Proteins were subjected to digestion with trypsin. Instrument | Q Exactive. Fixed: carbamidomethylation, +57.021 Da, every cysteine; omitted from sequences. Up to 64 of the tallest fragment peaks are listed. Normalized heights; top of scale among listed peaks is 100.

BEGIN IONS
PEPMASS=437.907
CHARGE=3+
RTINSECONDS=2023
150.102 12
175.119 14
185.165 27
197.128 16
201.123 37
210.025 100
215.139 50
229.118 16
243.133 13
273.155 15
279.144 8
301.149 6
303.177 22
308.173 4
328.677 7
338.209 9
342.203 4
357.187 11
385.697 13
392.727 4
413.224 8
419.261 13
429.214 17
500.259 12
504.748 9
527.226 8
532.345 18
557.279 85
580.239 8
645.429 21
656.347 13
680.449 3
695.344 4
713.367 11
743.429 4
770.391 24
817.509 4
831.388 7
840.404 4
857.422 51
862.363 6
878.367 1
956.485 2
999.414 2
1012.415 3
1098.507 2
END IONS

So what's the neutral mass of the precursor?
1310.699 Da, i.e. (m/z − 1.00728) × 3.

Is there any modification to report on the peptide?
No modifications to list.

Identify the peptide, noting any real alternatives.
EILVSGGVGSHTR - 0.99

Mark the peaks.
175.119 (y1) | 413.224 (y3) | 500.259 (y4) | 557.279 (y5) | 279.144 (y5++) | 656.347 (y6) | 328.677 (y6++) | 713.367 (y7) | 357.187 (y7++) | 770.391 (y8) | 385.697 (y8++) | 857.422 (y9) | 429.214 (y9++) | 956.485 (y10) | 243.133 (b2) | 840.404 (y9-NH3) | 338.209 (b3-H2O) | 215.139 (a2) | 301.149 (internal VSGG)

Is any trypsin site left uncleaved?
Missed sites: 0.

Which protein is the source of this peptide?
Transforming growth factor-beta-induced protein ig-h3 (tgfbi, A0A1S2X0R2), residues 568 to 580.

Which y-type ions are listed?
y1, y3, y4, y5, y6, y7, y8, y9 and y10.